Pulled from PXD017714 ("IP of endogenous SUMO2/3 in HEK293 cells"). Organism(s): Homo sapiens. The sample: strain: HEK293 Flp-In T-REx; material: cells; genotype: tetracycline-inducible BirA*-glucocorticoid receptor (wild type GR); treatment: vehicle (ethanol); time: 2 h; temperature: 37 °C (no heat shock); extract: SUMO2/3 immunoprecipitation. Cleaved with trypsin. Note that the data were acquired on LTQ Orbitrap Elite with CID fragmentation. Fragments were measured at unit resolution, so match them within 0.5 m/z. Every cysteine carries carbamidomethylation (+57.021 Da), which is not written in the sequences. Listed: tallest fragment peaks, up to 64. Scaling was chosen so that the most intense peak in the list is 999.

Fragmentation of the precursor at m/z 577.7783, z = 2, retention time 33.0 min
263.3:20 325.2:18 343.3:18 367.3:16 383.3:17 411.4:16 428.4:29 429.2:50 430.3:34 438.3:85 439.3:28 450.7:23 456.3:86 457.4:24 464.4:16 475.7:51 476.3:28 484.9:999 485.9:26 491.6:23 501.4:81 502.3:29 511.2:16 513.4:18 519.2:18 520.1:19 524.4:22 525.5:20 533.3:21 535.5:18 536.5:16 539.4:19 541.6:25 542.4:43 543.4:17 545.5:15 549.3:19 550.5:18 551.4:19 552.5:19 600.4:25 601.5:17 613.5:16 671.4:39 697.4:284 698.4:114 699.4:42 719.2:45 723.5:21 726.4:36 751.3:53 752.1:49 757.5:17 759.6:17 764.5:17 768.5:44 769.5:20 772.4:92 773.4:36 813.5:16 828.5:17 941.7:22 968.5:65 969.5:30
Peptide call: GEPVTELSWH (99%)
Precursor error: +1.4 ppm; Explained intensity: 46%; Bond coverage: 5 of 9; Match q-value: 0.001; From protein: STAGA complex 65 subunit gamma (SUPT7L, O94864); Protein positions: 143-152; Organism: Homo sapiens; Peptide ends: one end was not made by the enzyme; Stretches of unproven order: G1-E2, P3-V4, S8-H10
Interpreted peaks:
263.3 20 unknown
325.2 18 unknown
343.3 18 unknown
367.3 16 unknown
383.3 17 unknown
411.4 16 unknown
428.4 29 unknown
429.2 50 y3
430.3 34 unknown
438.3 85 unknown
439.3 28 unknown
450.7 23 unknown
456.3 86 a5
457.4 24 unknown
464.4 16 unknown
475.7 51 unknown
476.3 28 unknown
484.9 999 y8++
485.9 26 unknown
491.6 23 unknown
501.4 81 unknown
502.3 29 unknown
511.2 16 unknown
513.4 18 unknown
519.2 18 unknown
520.1 19 unknown
524.4 22 unknown
525.5 20 unknown
533.3 21 unknown
535.5 18 unknown
536.5 16 unknown
539.4 19 unknown
541.6 25 unknown
542.4 43 y4
543.4 17 y4 isotope
545.5 15 unknown
549.3 19 unknown
550.5 18 unknown
551.4 19 unknown
552.5 19 unknown
600.4 25 unknown
601.5 17 unknown
613.5 16 unknown
671.4 39 y5
697.4 284 unknown
698.4 114 unknown
699.4 42 unknown
719.2 45 unknown
723.5 21 unknown
726.4 36 b7
751.3 53 unknown
752.1 49 unknown
757.5 17 unknown
759.6 17 unknown
764.5 17 unknown
768.5 44 unknown
769.5 20 unknown
772.4 92 y6
773.4 36 y6 isotope
813.5 16 unknown
828.5 17 unknown
941.7 22 unknown
968.5 65 y8
969.5 30 y8 isotope